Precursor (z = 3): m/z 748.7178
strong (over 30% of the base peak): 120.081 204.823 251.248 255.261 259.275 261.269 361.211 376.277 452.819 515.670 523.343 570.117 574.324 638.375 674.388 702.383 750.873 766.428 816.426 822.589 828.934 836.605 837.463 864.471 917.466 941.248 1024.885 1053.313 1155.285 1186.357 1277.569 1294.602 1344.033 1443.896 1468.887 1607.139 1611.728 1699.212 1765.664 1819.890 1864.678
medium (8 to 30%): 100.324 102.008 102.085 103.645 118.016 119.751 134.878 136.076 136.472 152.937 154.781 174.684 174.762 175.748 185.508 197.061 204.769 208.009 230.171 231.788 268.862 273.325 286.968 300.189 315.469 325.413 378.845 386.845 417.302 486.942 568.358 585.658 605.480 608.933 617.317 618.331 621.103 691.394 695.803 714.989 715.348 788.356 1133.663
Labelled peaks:
y(1): 376.277
y(2): 523.343
y(3): 638.375
y(4): 766.428
y(5): 837.463
b(1): 361.211
b(3): 574.324
b(4): 702.383
b(5): 816.426
b(6): 917.466
b(9): 1294.602
b(9)-NH3: 1277.569
a(4): 674.388
imm. F: 120.081
whole tag: 230.171
Candidate: (+229.16)-MVNQNTFDDIAQDFK(+229.16) (99%)
PTMs: a TMT 6/10/11-plex tag on the N-terminus and a TMT 6/10/11-plex tag on K15 | Chemical formula: C93[13C]8H156N22[15N]2O31S | Monoisotopic mass: 2243.1298 Da | Precursor mass error: +0.8 ppm | Explained intensity: 28% | Backbone bonds with an ion: 11 of 14 | Protein: Dynein intermediate chain 1, axonemal (MGAL_10B006669, A0A8B6GJK9) | Measured neutral mass: 2243.132 Da | Residues whose order the peaks leave open: V2-N3, F7-D9

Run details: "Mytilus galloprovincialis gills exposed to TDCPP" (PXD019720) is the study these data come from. The material is from Mytilus galloprovincialis. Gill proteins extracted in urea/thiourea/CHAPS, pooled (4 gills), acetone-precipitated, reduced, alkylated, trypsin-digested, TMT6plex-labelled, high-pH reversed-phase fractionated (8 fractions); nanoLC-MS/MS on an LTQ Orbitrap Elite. The sample: run type: fraction series; material: gills; mixed conditions: control, solvent control (acetone) and TDCPP 10 µg/L at 7 and 28 days; extract: high pH reversed-phase peptide fraction; fraction: fraction 4. Proteins were proteolysed with trypsin. The peptides were measured on LTQ Orbitrap Elite.